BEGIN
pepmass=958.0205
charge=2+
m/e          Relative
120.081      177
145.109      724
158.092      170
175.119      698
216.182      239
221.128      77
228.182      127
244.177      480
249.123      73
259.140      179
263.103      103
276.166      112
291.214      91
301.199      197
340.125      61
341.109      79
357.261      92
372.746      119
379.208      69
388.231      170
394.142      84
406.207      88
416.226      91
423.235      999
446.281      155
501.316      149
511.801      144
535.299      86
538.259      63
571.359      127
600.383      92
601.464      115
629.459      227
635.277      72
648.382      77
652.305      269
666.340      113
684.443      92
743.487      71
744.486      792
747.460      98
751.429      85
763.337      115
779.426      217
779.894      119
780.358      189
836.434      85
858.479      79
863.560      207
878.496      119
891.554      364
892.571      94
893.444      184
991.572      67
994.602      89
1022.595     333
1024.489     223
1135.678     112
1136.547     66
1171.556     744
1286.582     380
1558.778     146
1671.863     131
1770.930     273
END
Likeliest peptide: (itraq4)-VIK(itraq4)DFMIQGGDFTR - 0.99
Mods: an iTRAQ 4-plex tag on the N-terminus and an iTRAQ 4-plex tag on K3
Calculated mass: 1914.0277 Da
Precursor error: -0.6 ppm
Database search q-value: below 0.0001
Protein: Peptidyl-prolyl cis-trans isomerase B (Ppib, P24369)
Organism: Mus musculus
Measured neutral mass: 1914.026 Da
Peak annotations:
mz,ion
120.081,imm F
145.109,cleaved tag
158.092,y1-NH3
175.119,y1
216.182,a1
221.128,int FT-CO
244.177,b1
249.123,int FT
259.140,y2-NH3
263.103,int DF
276.166,y2
357.261,b2
388.231,int K(itraq4)D
394.142,int DFM
406.207,y3-NH3
423.235,y3
501.316,int IK(itraq4)D
535.299,int K(itraq4)DF
538.259,y4
601.464,a3
629.459,b3
635.277,y6-NH3
648.382,int IK(itraq4)DF
652.305,y6
666.340,int K(itraq4)DFM
744.486,b4
763.337,y7-NH3
779.894,y12^2
780.358,y7
836.434,y13^2
863.560,a5
891.554,b5
893.444,y8
994.602,a6
1022.595,b6
1024.489,y9
1135.678,b7
1171.556,y10
1286.582,y11
1558.778,y12
1671.863,y13

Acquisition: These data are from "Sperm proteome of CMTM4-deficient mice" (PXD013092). The sample under study is from Mus musculus. Recorded for this sample: material: sperm; itraq mix: Cmtm4 knockout and wild type. Proteolytic enzyme: trypsin. The instrument in this experiment was Q Exactive.